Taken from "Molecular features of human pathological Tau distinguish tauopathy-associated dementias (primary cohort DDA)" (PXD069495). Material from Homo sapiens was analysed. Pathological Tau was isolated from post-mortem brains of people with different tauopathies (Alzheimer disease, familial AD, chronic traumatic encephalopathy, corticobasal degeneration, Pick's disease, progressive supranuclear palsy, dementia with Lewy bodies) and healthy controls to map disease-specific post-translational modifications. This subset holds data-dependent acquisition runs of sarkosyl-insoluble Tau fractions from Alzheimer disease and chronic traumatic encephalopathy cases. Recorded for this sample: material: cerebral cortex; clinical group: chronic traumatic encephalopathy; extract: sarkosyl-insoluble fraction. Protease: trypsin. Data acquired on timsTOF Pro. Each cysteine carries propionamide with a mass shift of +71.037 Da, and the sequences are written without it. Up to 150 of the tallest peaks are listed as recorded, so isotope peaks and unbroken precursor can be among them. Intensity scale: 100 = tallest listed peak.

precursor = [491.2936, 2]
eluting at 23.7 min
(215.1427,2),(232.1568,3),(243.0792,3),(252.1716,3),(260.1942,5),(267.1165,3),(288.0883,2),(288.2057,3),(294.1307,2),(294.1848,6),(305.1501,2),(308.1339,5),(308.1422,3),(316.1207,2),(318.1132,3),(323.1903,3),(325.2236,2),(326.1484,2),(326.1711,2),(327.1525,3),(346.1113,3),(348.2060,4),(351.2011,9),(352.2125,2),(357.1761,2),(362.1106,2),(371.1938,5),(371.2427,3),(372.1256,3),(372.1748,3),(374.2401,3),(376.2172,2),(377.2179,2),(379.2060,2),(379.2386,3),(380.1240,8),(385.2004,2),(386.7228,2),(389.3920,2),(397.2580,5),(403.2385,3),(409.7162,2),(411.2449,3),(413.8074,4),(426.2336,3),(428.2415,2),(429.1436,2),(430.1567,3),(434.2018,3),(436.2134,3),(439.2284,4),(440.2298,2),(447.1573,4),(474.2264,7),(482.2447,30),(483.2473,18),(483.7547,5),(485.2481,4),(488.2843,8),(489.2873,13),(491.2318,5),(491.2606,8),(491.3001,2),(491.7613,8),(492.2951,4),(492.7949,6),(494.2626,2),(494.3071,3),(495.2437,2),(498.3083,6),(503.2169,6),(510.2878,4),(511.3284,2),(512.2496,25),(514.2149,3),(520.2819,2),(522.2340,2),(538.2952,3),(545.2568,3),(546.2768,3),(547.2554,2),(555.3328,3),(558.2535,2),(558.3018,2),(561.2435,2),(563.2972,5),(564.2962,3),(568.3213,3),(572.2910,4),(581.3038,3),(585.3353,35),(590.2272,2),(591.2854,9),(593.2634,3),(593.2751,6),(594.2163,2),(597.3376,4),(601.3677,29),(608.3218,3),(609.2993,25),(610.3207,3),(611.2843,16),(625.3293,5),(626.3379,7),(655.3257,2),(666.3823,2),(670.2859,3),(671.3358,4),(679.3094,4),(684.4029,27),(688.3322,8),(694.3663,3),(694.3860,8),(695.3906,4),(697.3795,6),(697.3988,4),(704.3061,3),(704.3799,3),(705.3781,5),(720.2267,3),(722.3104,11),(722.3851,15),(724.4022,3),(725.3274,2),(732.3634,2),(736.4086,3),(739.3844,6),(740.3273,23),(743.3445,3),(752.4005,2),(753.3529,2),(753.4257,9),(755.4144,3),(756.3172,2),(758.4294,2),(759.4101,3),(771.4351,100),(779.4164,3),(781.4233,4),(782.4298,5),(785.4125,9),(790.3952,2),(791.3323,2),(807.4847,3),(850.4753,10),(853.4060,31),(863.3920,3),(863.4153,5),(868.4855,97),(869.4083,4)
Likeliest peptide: IPSVSTHIK - 99%
Modified residues: none
Formula: C44H76N12O13
Theoretical neutral mass: 980.5655 Da
Mass error: +7.3 ppm
Explained intensity: 38%
Backbone bonds with an ion: 6 of 8
Protein match: Neurofilament heavy polypeptide (NEFH, P12036)
Protein's organism: Homo sapiens
Observed mass: 980.573 Da
Assignments: y(2) (260.1942), y(3) (397.2580), y(4) (498.3083), y(6) (684.4029), y(7) (771.4351), y(8) (868.4855), b(6) (585.3353), b(7) (722.3851), y(6)-H2O (666.3823), y(7)-H2O (753.4257), y(8)-H2O (850.4753), y(8)-NH3(2+) (426.2336), b(4)-H2O (379.2386), b(7)-H2O (704.3799), a(7) (694.3860), int. STH-H2O (308.1339), int. STH (326.1484), int. PSVS (371.1938), int. STHI (439.2284), int. PSVSTH (609.2993), int. STHI iso1 (440.2298), a(7) iso1 (695.3906)